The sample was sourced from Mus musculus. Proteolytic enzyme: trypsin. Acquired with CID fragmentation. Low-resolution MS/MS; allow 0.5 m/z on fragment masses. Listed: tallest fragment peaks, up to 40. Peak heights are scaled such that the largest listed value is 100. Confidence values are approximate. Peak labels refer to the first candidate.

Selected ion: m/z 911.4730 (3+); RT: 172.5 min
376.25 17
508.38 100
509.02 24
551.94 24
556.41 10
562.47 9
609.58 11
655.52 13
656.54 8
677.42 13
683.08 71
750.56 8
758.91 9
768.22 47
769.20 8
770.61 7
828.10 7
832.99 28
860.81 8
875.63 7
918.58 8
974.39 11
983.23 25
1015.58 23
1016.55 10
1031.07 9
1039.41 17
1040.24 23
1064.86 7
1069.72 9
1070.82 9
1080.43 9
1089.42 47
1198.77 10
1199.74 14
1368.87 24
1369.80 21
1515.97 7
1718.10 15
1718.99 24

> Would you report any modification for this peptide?
Yes (a TMT 6/10/11-plex tag on K24).

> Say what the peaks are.
* 376.25 = y(1)
* 562.47 = y(3)
* 677.42 = y(4)
* 918.58 = y(7)
* 1015.58 = y(8)
* 508.38 = y(8)++
* 551.94 = y(9)++
* 609.58 = y(10)++
* 683.08 = y(11)++
* 768.22 = y(13)++
* 983.23 = y(17)++
* 1039.41 = y(18)++
* 1089.42 = y(19)++
* 556.41 = b(5)
* 655.52 = b(6)
* 1069.72 = b(10)
* 1198.77 = b(11)
* 1368.87 = b(13)
* 1515.97 = b(14)
* 1718.10 = b(16)
* 1199.74 = y(10)-H2O
* 750.56 = b(7)-H2O
* 758.91 = b(14)++ or y(13)-H2O++
* 656.54 = b(6) 13C
* 1016.55 = y(8) 13C
* 1369.80 = b(13) 13C

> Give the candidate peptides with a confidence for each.
1) TDLLIVLSDVEGLFDSPPGSDDAK[TMT6plex] (confidence 0.99)

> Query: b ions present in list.
b5, b6, b10, b11, b13, b14 and b16.

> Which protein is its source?
Delta-1-pyrroline-5-carboxylate synthase (Aldh18a1, Q9Z110), residues 259 to 282.